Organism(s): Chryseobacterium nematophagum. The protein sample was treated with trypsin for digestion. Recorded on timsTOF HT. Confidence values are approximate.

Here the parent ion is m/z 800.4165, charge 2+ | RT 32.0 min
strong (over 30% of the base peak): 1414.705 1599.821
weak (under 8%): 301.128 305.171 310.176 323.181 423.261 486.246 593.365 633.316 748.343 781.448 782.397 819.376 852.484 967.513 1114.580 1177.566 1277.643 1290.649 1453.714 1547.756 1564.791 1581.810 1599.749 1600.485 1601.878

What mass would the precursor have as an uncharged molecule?
First m/z − 1.00728, then × 2: 1598.818 Da.

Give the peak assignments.
310.176: y2 +YK, 423.261: y3 +L, 593.365: y5 +GL, 781.448: y7 +ST, 852.484: y8 +A, 967.513: y9 +D, 1114.580: y10 +F, 1277.643: y11 +Y, 1414.705: y12 +H, 323.181: b3 +GKH, 486.246: b4 +Y, 633.316: b5 +F, 748.343: b6 +D, 819.376: b7 +A, 1177.566: b11, 1290.649: b12 +L, 1453.714: b13 +Y, 305.171: b3-18, 1599.821: p, 301.128: int. HY

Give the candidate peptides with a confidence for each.
GKHYFDASTGLLYK, 0.99

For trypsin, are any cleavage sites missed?
The number of missed sites is 1: after K2.

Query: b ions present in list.
b3, b4, b5, b6, b7, b11, b12 and b13.

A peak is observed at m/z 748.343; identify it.
The ion observed at m/z 748.343 is b6. It represents the first 6 residues (GKHYFD), charge 1+.

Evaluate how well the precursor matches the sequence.
Theory gives m/z 800.4119; the error is then +5.7 ppm.